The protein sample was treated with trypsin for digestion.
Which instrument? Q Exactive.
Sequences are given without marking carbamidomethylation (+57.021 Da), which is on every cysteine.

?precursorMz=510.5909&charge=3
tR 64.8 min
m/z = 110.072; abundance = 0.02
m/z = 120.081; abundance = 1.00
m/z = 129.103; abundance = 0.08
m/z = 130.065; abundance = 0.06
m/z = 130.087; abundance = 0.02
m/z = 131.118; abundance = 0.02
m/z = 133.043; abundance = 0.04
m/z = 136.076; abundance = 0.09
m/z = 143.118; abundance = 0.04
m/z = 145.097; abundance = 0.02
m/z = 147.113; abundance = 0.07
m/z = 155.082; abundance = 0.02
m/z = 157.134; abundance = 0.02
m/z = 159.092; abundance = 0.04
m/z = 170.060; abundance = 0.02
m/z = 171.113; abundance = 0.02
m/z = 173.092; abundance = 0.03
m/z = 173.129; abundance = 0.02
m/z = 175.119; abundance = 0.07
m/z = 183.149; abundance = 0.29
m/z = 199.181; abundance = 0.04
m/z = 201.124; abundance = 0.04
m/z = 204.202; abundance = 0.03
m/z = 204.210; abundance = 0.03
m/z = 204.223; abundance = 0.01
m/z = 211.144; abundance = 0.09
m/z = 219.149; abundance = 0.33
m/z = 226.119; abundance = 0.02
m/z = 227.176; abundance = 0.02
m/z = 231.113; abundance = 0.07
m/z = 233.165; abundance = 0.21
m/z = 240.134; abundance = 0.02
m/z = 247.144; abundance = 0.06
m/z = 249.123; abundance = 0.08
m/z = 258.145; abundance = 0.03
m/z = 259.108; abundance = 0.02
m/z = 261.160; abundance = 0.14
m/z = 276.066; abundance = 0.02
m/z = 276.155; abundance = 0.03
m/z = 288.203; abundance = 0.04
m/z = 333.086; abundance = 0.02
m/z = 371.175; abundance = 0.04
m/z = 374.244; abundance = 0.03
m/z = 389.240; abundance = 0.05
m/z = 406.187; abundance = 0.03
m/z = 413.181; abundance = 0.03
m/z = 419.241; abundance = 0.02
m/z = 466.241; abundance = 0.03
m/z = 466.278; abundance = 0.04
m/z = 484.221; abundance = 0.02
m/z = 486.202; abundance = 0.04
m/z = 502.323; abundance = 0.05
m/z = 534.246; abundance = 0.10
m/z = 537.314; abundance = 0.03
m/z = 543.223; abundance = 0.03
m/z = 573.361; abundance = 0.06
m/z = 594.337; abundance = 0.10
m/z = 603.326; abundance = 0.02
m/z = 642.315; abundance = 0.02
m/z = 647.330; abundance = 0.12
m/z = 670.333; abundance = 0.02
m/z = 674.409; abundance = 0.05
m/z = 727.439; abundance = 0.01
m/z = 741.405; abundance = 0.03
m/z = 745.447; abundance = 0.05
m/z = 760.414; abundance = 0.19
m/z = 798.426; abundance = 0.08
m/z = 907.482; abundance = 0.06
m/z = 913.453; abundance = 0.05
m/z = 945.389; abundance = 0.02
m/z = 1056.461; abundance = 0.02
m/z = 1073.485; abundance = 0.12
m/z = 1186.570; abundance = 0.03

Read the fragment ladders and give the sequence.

From precursor m/z 510.5909 and charge 3+, the neutral mass comes to 1528.751 Da.

The y series is read from the C-terminus and starts from water plus a proton (19.018):
y1 147.113: +128.095 = K
y3 466.278: +319.165 = a gap that fits R + Y (order open)
y4 537.314: +71.036 = A
y5 594.337: +57.023 = G
y6 741.405: +147.068 = F
y7 798.426: +57.021 = G
y8 913.453: +115.027 = D
y9 1073.485: +160.032 = C(+57.02)
y10 1186.570: +113.085 = L/I
Gap from the last y ion to MH+: 343.19 = a gap that this step does not resolve

What the steps support is [343.19]LCDGFGA[319.165]K; they leave the rest open. L is written for L/I.

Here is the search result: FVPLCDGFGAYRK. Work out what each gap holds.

FVP weighs 343.190, for the gap of 343.19.
YR weighs 319.164, for the gap of 319.165.
Whole peptide: calculated 1528.750 Da, measured 1528.751.

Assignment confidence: 0.99
Matched peaks: 120.081 = imm. F | 129.103 = y1-H2O | 130.087 = y1-NH3 | 133.043 = imm. C(cam) | 136.076 = imm. Y | 147.113 = y1 | 183.149 = internal-PL-CO | 211.144 = internal-PL | 219.149 = a2 | 247.144 = b2 | 276.066 = internal-CD | 333.086 = internal-CDG | 371.175 = internal-PLC | 466.278 = y3 | 486.202 = internal-PLCD | 537.314 = y4 | 543.223 = internal-PLCDG | 594.337 = y5 | 642.315 = y11(2+) | 741.405 = y6 | 798.426 = y7 | 913.453 = y8 | 1056.461 = y9-NH3 | 1073.485 = y9 | 1186.570 = y10